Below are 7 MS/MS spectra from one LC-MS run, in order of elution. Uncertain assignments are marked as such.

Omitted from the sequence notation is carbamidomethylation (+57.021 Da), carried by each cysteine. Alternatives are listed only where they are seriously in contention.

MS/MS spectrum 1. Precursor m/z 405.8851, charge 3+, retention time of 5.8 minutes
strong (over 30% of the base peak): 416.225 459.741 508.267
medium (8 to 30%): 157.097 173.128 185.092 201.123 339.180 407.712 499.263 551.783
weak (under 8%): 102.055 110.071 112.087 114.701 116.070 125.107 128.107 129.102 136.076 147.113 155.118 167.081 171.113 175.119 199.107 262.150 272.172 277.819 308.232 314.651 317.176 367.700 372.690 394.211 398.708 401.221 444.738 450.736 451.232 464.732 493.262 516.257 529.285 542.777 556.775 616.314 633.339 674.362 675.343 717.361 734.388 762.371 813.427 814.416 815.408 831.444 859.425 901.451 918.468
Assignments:
- y9²⁺, 508.267
- y7²⁺, 416.225
- y8²⁺, 459.741
- a2, 173.128
- int SP-CO, 157.097
- y10²⁺, 551.783
- y9³⁺, 339.180
- int SP, 185.092
- b2, 201.123
- y7-NH3²⁺, 407.712
- y9-H2O²⁺, 499.263
- y6-NH3, 717.361
- y7-NH3, 814.416
- y1, 175.119
- y5-NH3, 616.314
- y8-H2O²⁺, 450.736
- y8-NH3²⁺, 451.232
- int SP-H2O, 167.081
- y7, 831.444
- y6²⁺, 367.700
- immonium R-NH3, 112.087
- y8-NH3, 901.451
- y10-H2O²⁺, 542.777
- int PT-CO, 171.113
- y2, 262.150
- y6, 734.388
- y8, 918.468
- y5²⁺, 317.176
- int PT, 199.107
- y7-H2O, 813.427
- y4-NH3, 529.285
- y3-NH3, 401.221
- y5, 633.339
Best candidate: LSPSPTSQRSR
Est. probability: 99%

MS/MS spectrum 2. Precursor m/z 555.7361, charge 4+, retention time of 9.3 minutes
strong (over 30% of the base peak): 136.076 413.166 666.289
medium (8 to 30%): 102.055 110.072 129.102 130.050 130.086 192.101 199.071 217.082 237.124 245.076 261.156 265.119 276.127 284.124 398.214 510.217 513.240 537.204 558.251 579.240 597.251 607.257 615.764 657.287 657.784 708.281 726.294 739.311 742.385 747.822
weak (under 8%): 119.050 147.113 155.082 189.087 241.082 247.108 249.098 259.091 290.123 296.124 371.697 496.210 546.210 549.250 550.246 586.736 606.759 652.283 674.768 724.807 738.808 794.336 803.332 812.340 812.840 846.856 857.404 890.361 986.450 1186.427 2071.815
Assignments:
- immonium Y, 136.076
- b4, 413.166
- y11²⁺, 666.289
- y10²⁺, 615.764
- y12²⁺, 747.822
- immonium E, 102.055
- b7, 726.294
- y1-H2O, 129.102
- int SE-H2O, 199.071
- b6-H2O, 579.240
- y9²⁺, 558.251
- b3, 284.124
- y3, 398.214
- y2, 261.156
- y12-NH3²⁺, 739.311
- int SE, 217.082
- b6, 597.251
- y11-H2O²⁺ isotope, 657.784
- int YT, 265.119
- y11-H2O²⁺, 657.287
- y4, 513.240
- y10-NH3²⁺, 607.257
- int YT-CO, 237.124
- immonium H, 110.072
- int DE, 245.076
- b5, 510.217
- y6, 742.385
- y1-NH3, 130.086
- y6²⁺, 371.697
- y1, 147.113
- y8, 986.450
- y10-H2O²⁺, 606.759
- y13²⁺ isotope, 812.840
- int SE-CO, 189.087
- y13²⁺, 812.340
- b2, 155.082
- y7, 857.404
- int EE-H2O, 241.082
- int EE, 259.091
- y13-H2O²⁺, 803.332
- y4-NH3, 496.210
- y12-H2O²⁺, 738.808
- y9-H2O²⁺, 549.250
- y14-H2O²⁺, 846.856
- int YT-H2O, 247.108
Best candidate: PGEEPSEYTDEEDTKDHNK
Est. probability: 99%

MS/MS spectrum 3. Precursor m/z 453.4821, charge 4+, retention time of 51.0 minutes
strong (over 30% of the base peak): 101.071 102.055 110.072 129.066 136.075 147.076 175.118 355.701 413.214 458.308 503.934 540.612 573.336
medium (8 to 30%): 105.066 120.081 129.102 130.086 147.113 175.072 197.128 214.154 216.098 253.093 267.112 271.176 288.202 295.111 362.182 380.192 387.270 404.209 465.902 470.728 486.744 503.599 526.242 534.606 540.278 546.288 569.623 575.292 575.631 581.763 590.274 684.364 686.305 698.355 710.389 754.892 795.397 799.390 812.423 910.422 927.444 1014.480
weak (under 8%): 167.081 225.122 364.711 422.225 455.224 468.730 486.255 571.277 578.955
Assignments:
- immonium H, 110.072
- y5, 573.336
- y4, 458.308
- a2, 147.076
- y7²⁺, 413.214
- immonium E, 102.055
- y6²⁺, 355.701
- y1, 175.118
- immonium Q, 101.071
- y13³⁺ isotope, 503.934
- y15³⁺ isotope, 575.631
- y13³⁺, 503.599
- y12³⁺, 465.902
- y15³⁺, 575.292
- y12²⁺, 698.355
- int DH, 253.093
- b2, 175.072
- y3, 387.270
- y14³⁺, 546.288
- y13²⁺, 754.892
- y2-NH3, 271.176
- int SQ, 216.098
- y7-H2O²⁺, 404.209
- y8²⁺, 470.728
- y2, 288.202
- y6, 710.389
- b5-H2O, 455.224
Best candidate: SSQLGREIDDHDAVLR
Est. probability: 99%

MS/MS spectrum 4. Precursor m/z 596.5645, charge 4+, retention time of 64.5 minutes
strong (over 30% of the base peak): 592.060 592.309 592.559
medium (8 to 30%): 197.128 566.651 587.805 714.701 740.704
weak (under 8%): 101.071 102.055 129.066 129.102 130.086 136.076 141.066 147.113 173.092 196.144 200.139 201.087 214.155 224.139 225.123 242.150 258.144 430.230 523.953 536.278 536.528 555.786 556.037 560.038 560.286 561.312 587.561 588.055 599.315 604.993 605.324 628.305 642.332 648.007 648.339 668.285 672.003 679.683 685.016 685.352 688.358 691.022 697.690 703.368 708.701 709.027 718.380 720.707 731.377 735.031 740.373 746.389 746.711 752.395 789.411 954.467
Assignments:
- parent-NH3⁴⁺, 592.309
- parent-NH3⁴⁺ isotope, 592.559
- parent-H2O⁴⁺, 592.060
- y19³⁺, 714.701
- y15³⁺, 566.651
- a2, 214.155
- y20³⁺, 752.395
- y1, 147.113
- y1-NH3, 130.086
- y17³⁺ isotope, 648.339
- y1-H2O, 129.102
- y18³⁺, 691.022
- y17³⁺, 648.007
- int AE, 201.087
- b2-H2O, 224.139
- immonium E, 102.055
- b6-H2O, 668.285
- y19⁴⁺, 536.278
- a1, 101.071
- b2, 242.150
- y19⁴⁺ isotope, 536.528
- y16³⁺, 604.993
- b18³⁺, 679.683
- b19³⁺, 703.368
- b2-NH3, 225.123
- int AE-CO, 173.092
- y2-H2O, 258.144
Best candidate: QLAEEDAARQRAEAERVLAEK
Est. probability: 90%

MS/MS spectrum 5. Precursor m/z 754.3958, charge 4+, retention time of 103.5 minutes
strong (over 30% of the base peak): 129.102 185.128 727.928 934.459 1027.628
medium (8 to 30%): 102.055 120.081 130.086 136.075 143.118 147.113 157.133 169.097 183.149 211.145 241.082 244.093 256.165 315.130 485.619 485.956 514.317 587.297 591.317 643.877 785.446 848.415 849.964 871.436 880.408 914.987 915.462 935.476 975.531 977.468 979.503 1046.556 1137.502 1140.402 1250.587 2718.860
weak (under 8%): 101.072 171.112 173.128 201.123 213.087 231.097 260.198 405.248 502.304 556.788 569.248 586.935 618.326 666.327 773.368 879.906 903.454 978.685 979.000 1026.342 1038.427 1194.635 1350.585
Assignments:
- y13²⁺, 727.928
- y9, 1027.628
- y1-H2O, 129.102
- y13³⁺ isotope, 485.956
- a2, 183.149
- y13³⁺, 485.619
- b2, 211.145
- y25³⁺, 935.476
- y14²⁺, 785.446
- y1, 147.113
- immonium E, 102.055
- y15²⁺, 849.964
- y17²⁺ isotope, 979.503
- y9²⁺, 514.317
- y1-NH3, 130.086
- y11²⁺, 643.877
- b4, 405.248
- int PPPPTQ, 618.326
- y17²⁺, 979.000
- b5, 502.304
- immonium Q, 101.072
Best candidate: PLPPPPTQTEEEEDPAMKPQSVLTRVK
Est. probability: 90%

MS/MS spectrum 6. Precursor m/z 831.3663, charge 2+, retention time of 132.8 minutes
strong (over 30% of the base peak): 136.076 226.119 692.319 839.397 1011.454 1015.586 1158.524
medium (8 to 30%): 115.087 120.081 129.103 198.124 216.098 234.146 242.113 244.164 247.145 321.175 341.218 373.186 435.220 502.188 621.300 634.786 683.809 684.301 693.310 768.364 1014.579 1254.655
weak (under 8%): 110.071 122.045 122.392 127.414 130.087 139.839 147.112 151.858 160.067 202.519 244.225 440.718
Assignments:
- int PQ, 226.119
- y12²⁺, 692.319
- y10, 1158.524
- y9, 1011.454
- y7, 839.397
- immonium Y, 136.076
- int PQ-CO, 198.124
- y12-NH3²⁺, 683.809
- immonium F, 120.081
- y11-H2O²⁺, 634.786
- y4, 435.220
- y5, 621.300
- y3, 321.175
- y6, 768.364
- y2, 234.146
- int PQF, 373.186
- y1-H2O, 129.103
- y1, 147.112
- y1-NH3, 130.087
Best candidate: YDPQFGDAFWNSSK
Est. probability: 80%
Other contenders: YN[+0.9840]PQFGDAFWNSSK (prob. 10%)

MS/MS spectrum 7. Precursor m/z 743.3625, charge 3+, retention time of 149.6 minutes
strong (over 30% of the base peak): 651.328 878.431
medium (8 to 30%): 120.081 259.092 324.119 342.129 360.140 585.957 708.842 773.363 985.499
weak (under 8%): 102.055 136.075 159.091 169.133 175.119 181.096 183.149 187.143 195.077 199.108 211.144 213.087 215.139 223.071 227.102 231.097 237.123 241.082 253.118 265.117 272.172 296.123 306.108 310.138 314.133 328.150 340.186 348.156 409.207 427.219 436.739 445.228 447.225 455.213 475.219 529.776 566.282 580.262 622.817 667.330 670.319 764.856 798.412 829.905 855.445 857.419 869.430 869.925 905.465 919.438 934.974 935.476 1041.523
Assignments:
- y16²⁺, 878.431
- y12²⁺, 651.328
- b3-H2O, 342.129
- b3, 360.140
- y14²⁺, 773.363
- y18²⁺, 985.499
- y13²⁺, 708.842
- b2, 259.092
- y15²⁺, 829.905
- a2, 231.097
- b4-H2O, 455.213
- b2-H2O, 241.082
- y17²⁺ isotope, 935.476
- int LP-CO, 183.149
- y16-NH3²⁺, 869.925
- y17²⁺, 934.974
- int PLE, 340.186
- int LP, 211.144
- y16-H2O²⁺, 869.430
- y1, 175.119
- a1, 102.055
- int TL-CO, 187.143
- y9²⁺, 436.739
- y10²⁺, 529.776
- y9-NH3, 855.445
- y10-NH3, 1041.523
- immonium W, 159.091
- int TL, 215.139
- y11²⁺, 622.817
- y14-NH3²⁺, 764.856
Best candidate: EETLPLEDGWWGPGTRSAAR
Est. probability: 99%

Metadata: The sample was taken from Homo sapiens. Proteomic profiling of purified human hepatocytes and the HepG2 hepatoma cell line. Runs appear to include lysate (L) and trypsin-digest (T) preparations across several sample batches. Sample details: method: Q Exactive, LC-MS/MS. Protease: trypsin. The technique used to fragment the peptides was HCD.